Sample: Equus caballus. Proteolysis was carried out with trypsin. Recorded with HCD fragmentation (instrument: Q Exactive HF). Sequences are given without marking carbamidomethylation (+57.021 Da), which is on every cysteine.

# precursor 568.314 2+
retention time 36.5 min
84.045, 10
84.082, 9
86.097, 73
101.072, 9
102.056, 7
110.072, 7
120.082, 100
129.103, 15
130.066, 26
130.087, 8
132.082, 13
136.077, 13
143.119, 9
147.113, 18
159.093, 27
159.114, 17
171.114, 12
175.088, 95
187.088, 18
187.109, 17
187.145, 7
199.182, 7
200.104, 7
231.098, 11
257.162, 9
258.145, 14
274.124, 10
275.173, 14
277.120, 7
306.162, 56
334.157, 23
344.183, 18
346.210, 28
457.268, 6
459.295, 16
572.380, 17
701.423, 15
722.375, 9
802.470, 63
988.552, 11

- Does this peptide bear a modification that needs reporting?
  None to report.

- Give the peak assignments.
  147.113: y1; 275.173: y2; 346.210: y3; 459.295: y4; 572.380: y5; 701.423: y6; 802.470: y7; 988.552: y8; 334.157: b2; 129.103: y1-H2O; 130.087: y1-NH3; 257.162: y2-H2O; 258.145: y2-NH3; 306.162: a2; 200.104: int(AQ); 231.098: int(TE); 344.183: int(TEL); 457.268: int(TELL); 84.045: immonium E-H2O; 84.082: immonium K-NH3; 86.097: immonium L/I; 101.072: immonium Q; 102.056: immonium E; 120.082: immonium F; 159.093: immonium W

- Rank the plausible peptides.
  FWTELLAQK
Reliability: very strong, 99%

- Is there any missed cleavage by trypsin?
  None present.

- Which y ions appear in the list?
  y1, y2, y3, y4, y5, y6, y7 and y8.

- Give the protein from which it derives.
  Carboxylic ester hydrolase (LOC100050685, A0A9L0SFT5), residues 532 to 540.

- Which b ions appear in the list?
  b2.